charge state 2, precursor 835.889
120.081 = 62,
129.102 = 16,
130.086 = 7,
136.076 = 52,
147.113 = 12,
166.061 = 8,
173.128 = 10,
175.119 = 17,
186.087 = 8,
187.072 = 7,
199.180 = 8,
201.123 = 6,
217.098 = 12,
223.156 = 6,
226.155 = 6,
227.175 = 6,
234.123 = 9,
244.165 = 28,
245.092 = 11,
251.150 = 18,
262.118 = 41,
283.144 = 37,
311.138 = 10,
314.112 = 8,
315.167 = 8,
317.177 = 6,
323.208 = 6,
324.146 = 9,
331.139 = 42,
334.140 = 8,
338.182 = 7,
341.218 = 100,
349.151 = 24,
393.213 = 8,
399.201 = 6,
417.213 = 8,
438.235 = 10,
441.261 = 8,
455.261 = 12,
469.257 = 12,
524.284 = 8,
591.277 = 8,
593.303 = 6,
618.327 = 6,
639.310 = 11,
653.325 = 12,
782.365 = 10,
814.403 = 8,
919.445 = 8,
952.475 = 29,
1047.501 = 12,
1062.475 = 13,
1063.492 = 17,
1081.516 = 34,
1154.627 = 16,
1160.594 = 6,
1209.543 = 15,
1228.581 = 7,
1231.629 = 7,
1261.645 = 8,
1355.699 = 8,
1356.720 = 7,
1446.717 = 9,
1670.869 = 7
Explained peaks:
m/z 120.081: imm(F)
m/z 129.102: y1-H2O
m/z 130.086: y1-NH3
m/z 136.076: imm(Y)
m/z 147.113: y1
m/z 173.128: SI-CO internal
m/z 187.072: GE internal
m/z 201.123: SI internal
m/z 226.155: y2-H2O
m/z 234.123: a2
m/z 244.165: y2
m/z 245.092: b2-NH3
m/z 262.118: b2
m/z 315.167: NSI internal
m/z 323.208: y3-H2O
m/z 331.139: b3-H2O
m/z 334.140: FGE internal
m/z 341.218: y3
m/z 349.151: b3
m/z 438.235: y4-NH3
m/z 455.261: y4
m/z 618.327: y5
m/z 1062.475: y9
m/z 1209.543: y10
Ranking:
1. FNSIFGEEEYNPPK	0.99
Mods: none
Chemical formula: C77H107N17O25
Calculated mass: 1669.7624 Da
Cleavages seen: 9 of 13
Protein: MEG-8 family (G4VLP3)
Protein's organism: Schistosoma mansoni
Residues the ladder does not order: F1-N2, G6-E9

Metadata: Organism(s): Schistosoma mansoni. Recorded for this sample: material: male head; time: adult, 45 days after mouse infection; sex: male. Cleavage enzyme: trypsin.